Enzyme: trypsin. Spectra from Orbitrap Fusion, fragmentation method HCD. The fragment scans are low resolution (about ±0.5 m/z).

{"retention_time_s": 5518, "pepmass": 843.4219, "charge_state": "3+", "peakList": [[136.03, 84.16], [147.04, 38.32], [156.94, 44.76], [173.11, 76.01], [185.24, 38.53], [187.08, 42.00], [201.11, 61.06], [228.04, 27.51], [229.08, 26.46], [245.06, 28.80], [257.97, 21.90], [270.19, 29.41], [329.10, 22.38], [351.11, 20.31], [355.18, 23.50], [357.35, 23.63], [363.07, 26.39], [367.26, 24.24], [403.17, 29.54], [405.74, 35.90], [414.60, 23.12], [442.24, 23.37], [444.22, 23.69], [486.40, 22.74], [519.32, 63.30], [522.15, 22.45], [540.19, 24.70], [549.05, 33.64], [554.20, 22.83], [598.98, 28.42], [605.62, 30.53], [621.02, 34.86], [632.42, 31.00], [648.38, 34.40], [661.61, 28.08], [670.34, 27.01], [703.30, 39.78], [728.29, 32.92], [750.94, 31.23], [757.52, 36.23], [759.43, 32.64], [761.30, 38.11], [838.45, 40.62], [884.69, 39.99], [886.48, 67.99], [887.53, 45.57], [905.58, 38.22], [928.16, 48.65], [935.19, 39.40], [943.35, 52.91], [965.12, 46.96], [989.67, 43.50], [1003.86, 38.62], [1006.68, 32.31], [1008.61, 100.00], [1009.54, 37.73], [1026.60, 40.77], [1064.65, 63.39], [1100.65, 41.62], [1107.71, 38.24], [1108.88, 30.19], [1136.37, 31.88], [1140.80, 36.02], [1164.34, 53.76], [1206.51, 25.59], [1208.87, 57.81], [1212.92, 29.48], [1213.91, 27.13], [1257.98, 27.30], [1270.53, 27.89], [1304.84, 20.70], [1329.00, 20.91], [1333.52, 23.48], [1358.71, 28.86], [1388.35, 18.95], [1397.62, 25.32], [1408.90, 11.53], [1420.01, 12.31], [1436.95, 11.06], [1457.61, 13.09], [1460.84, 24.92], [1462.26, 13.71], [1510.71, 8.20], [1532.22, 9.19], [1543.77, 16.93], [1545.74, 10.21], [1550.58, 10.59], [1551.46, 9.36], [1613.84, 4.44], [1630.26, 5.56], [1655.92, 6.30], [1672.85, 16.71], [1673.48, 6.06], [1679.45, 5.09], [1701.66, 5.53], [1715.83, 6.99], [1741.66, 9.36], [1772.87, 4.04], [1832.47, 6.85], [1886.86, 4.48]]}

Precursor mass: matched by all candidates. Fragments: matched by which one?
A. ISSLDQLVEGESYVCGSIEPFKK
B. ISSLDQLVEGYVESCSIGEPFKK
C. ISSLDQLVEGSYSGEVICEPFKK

Select A (ISSLDQLVEGESYVCGSIEPFKK). How many b and y ions does each candidate match? 18 for A, 15 for B and 14 for C.

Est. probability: 99%
Marked peaks: {"147.04": "y1 +K", "519.32": "y4 +PFK", "648.38": "y5 +E", "905.58": "y8 +GSI", "1008.61": "y9 +C", "1107.71": "y10 +V", "554.20": "y10^2", "1270.53": "y11 +Y", "1543.77": "y14 +GES", "1672.85": "y15 +E", "886.48": "y16^2 +V", "943.35": "y17^2 +L", "1064.65": "y19^2 +DQ", "1164.34": "y21^2 +SL", "201.11": "b2 +IS", "757.52": "b7", "884.69": "b17^2", "670.34": "y12-H2O^2", "1655.92": "y15-NH3", "270.19": "b3-H2O", "838.45": "b8-H2O", "621.02": "b12-H2O^2", "173.11": "a2", "761.30": "y6 or b14^2", "136.03": "imm Y", "1009.54": "y9 isotope", "1108.88": "y10 isotope"}